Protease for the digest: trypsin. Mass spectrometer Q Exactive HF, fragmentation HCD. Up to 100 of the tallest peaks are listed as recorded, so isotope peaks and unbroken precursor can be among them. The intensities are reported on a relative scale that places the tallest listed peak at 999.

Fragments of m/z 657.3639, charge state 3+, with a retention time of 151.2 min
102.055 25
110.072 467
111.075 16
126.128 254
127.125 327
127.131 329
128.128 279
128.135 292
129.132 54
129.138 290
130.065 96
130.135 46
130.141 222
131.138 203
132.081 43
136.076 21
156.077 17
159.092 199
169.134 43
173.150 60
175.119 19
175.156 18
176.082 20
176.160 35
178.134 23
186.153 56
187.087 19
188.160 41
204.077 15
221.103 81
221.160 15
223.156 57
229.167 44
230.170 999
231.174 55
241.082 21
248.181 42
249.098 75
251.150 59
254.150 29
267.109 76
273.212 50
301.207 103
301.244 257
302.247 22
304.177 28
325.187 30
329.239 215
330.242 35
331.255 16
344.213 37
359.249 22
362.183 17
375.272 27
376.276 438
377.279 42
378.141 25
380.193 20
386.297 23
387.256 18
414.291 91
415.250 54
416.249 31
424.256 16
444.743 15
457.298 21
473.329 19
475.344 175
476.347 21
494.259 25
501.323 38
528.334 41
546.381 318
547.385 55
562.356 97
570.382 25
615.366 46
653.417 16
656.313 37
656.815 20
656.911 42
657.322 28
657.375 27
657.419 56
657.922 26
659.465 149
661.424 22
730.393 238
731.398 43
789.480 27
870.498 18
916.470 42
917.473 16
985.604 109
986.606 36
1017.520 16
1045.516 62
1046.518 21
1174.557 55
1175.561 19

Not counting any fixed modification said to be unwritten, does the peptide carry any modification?
Yes, it bears a TMT 6/10/11-plex tag on the N-terminus and a TMT 6/10/11-plex tag on K13.

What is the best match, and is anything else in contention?
(tmt)-ALSNDWEEHLAVK(tmt)
Probability: 99%

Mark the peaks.
y1 = 376.276; y2 = 475.344; y3 = 546.381; y4 = 659.465; b1 = 301.207; b2 = 414.291; b3 = 501.323; b4 = 615.366; b5 = 730.393; b6 = 916.470; b7 = 1045.516; b8 = 1174.557; y1-NH3 = 359.249; a1 = 273.212; a2 = 386.297; a3 = 473.329; a7 = 1017.520; int(HL-CO) = 223.156; int(EH-H2O) = 249.098; int(HL) = 251.150; int(EH) = 267.109; int(EHL-H2O) = 362.183; int(EHL) = 380.193; imm(E) = 102.055; imm(H) = 110.072; imm(W) = 159.092; tag ion = 230.170; reporter = 126.128; reporter = 127.125; reporter = 127.131; reporter = 128.128; reporter = 128.135; reporter = 129.132; reporter = 129.138; reporter = 130.135; reporter = 130.141; reporter = 131.138; imm(H)+i = 111.075; tag ion+i = 231.174; y1+i = 377.279; y2+i = 476.347; y3+i = 547.385; b5+i = 731.398; b6+i = 917.473; b7+i = 1046.518; b8+i = 1175.561

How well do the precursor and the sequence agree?
The theoretical m/z is 657.3631, which gives an error of +1.2 ppm.